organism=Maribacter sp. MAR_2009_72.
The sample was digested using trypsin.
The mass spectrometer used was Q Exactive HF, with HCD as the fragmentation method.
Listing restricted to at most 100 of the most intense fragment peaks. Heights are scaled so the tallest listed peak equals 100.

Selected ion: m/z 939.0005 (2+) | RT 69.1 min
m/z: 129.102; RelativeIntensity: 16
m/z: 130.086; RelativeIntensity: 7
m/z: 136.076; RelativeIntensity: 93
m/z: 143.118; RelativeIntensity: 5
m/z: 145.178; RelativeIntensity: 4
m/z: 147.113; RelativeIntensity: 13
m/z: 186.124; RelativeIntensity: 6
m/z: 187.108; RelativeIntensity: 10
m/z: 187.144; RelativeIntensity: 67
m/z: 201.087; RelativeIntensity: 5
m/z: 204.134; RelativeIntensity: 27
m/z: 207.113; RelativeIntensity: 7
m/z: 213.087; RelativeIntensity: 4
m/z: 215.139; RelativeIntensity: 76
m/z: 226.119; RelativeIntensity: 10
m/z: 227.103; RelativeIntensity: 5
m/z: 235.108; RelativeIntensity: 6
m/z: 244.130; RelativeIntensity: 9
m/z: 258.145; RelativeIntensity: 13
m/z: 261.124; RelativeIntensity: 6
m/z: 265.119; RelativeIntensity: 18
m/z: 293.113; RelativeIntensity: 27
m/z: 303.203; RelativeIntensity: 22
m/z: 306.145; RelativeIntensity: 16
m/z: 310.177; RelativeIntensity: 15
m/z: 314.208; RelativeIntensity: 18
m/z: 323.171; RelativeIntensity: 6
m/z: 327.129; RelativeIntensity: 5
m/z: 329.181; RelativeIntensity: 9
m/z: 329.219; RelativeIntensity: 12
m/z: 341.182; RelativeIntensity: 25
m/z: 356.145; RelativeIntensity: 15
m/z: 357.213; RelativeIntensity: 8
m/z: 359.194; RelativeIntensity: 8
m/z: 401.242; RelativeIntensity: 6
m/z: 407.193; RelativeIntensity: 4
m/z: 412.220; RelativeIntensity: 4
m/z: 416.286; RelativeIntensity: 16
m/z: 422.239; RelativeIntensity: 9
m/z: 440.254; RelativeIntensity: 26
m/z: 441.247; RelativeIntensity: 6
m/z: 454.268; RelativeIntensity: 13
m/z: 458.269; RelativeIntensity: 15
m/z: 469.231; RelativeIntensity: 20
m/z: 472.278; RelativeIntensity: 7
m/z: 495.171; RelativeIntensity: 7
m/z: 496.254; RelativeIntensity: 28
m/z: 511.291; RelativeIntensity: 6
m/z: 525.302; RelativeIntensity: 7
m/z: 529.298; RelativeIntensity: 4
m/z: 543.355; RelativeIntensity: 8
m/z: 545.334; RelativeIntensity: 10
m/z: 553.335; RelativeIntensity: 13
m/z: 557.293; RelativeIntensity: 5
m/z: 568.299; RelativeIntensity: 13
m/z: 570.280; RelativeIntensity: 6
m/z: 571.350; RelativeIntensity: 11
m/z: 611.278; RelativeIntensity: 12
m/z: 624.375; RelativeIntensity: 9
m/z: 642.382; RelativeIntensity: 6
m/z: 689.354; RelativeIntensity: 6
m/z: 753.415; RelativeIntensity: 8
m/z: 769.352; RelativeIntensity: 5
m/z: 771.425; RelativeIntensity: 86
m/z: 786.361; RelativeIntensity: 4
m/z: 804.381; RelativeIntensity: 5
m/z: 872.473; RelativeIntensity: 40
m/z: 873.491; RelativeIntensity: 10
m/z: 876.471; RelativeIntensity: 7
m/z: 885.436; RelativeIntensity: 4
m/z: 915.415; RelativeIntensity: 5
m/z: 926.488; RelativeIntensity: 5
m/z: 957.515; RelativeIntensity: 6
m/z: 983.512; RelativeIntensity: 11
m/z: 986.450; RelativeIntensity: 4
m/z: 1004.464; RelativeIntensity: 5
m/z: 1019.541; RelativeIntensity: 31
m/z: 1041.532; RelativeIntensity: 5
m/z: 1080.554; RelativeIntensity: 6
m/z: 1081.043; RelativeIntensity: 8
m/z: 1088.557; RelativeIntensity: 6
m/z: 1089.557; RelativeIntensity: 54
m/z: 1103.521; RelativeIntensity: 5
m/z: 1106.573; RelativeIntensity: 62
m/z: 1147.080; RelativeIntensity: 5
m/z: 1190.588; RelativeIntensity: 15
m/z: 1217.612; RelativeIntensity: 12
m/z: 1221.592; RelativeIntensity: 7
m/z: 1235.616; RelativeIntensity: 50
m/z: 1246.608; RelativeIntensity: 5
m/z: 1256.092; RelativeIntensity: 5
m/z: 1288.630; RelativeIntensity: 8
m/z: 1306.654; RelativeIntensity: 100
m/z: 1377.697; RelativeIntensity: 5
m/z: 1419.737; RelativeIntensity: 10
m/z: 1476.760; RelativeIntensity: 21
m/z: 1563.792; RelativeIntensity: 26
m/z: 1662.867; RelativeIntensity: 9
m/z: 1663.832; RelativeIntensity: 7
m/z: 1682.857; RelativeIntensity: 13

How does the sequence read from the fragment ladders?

The precursor ion (m/z 939.0005, charge 2+) has a neutral mass of 1875.986 Da.

With water plus a proton (19.018) as the starting point, the y ladder from the C-terminus reads:
y1 147.113: +128.095 = K
y2 204.134: +57.021 = G
y3 303.203: +99.069 = V
y4 416.286: +113.083 = L/I
y5 545.334: +129.048 = E
y? 872.473: +327.139 = a stretch of undetermined residues
y? 1019.541: +147.068 = F
y? 1235.616: +216.075 = maybe C + L/I, or D + T, or E + S; order not shown
y? 1306.654: +71.038 = A
y? 1419.737: +113.083 = L/I
y? 1476.760: +57.023 = G
y? 1563.792: +87.032 = S
y? 1662.867: +99.075 = V
MH+ exceeds the last y ion by 214.13, corresponding to maybe L/I + T; order not shown

b fragments, read from the N-terminus, starting with one proton (1.007):
b2 215.139: +214.132 = maybe L/I + T; order not shown
b3 314.208: +99.069 = V
b4 401.242: +87.034 = S
b6 571.350: +170.108 = maybe A + V, or G + L/I; order not shown
b7 642.382: +71.032 = A
b8 771.425: +129.043 = E
b? 1106.573: +335.148 = a stretch of undetermined residues

Joining the ladders at b 771.425 and y 1019.541: 87.03 = S
Joining the ladders at b 1106.573 and y 872.473: 101.05 = T
Joining the ladders at b 1106.573 and y 545.334: 226.09 = maybe E + P; order not shown

The steps fix [gap 214.132]VSGLAESFT[gap 226.09]ELVGK, where a mass stands for residues that they leave open. Each L may be isoleucine.

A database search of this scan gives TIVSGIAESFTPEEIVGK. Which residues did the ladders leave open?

- TI: calculated 214.132, observed 214.132
- PE: calculated 226.095, observed 226.09
Its calculated mass is 1875.983 Da, and the precursor gives 1875.986.

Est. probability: 99%
Identified fragments: y1 at 147.113; y2 at 204.134; y3 at 303.203; y4 at 416.286; y5 at 545.334; y8 at 872.473; y9 at 1019.541; y11 at 1235.616; y12 at 1306.654; y13 at 1419.737; y14 at 1476.760; y15 at 1563.792; y16 at 1662.867; b2 at 215.139; b3 at 314.208; b4 at 401.242; b6 at 571.350; b7 at 642.382; b8 at 771.425; b11 at 1106.573; y1-H2O at 129.102; y1-NH3 at 130.086; y2-H2O at 186.124; y2-NH3 at 187.108; y10-NH3 at 1089.557; y11-H2O at 1217.612; b5-H2O at 440.254; b6-H2O at 553.335; b7-H2O at 624.375; b8-H2O at 753.415; b11-H2O at 1088.557; a2 at 187.144; a6 at 543.355; internal AE at 201.087; internal SF-CO at 207.113; internal VSG-H2O at 226.119; internal PE at 227.103; internal SF at 235.108; internal VSG at 244.130; internal SGI at 258.145; internal SGIA at 329.181; internal PEE at 356.145; internal IVSG at 357.213; internal PEEI at 469.231; internal PEEIV at 568.299